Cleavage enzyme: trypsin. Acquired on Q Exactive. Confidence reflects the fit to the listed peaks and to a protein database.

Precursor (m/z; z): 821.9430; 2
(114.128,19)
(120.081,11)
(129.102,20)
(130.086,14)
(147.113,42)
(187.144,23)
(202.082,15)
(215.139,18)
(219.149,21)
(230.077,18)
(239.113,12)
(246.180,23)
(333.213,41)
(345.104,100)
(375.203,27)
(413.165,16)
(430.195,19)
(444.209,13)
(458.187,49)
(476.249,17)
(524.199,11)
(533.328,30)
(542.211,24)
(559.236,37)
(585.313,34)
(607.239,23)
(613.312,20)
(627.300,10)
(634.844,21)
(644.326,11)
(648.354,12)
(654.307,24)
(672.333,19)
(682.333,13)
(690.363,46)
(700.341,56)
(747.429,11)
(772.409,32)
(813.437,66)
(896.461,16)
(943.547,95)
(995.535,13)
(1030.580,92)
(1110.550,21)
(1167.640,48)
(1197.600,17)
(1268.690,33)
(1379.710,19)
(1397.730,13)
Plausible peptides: not identified
Precursor neutral mass: 1641.871 Da